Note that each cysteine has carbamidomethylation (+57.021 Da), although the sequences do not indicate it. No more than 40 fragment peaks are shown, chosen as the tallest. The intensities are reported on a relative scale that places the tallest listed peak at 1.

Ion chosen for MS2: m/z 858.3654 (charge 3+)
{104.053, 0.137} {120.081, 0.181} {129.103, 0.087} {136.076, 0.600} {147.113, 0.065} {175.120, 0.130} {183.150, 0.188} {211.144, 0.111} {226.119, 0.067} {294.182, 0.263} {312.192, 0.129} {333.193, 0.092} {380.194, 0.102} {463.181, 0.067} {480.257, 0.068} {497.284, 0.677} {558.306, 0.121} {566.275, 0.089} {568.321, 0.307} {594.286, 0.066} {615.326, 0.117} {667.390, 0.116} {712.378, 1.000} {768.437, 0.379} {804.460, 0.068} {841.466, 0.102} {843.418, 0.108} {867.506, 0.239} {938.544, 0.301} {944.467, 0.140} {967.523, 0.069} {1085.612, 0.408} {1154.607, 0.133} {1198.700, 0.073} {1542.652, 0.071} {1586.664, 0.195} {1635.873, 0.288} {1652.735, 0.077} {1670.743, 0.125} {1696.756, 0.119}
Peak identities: 147.113 (y1), 333.193 (y2), 558.306 (y4), 615.326 (y5), 712.378 (y6), 843.418 (y7), 944.467 (y8), 1154.607 (y10), 129.103 (y1-H2O), 294.182 (internal PLT-H2O), 312.192 (internal PLT), 380.194 (internal PGPQ), 566.275 (internal PGPQW), 104.053 (immonium M), 120.081 (immonium F), 136.076 (immonium Y)
Top candidate: MTEEFDEDSGDYPLTMPGPQWK [0.90]
PTMs: none; Theoretical neutral mass: 2572.0774 Da; Intensity explained: 44%; Bonds covered: 8 of 21; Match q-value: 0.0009; Species: Homo sapiens

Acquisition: The sample is from Homo sapiens. Experimental condition: strain: HCT116 RAD21-mAID-mClover OsTIR1; material: chromatin-bound protein immunoprecipitate. The proteins were cleaved with trypsin. The peptides were measured on Q Exactive. Note that fragments of known charge are reported as if singly charged.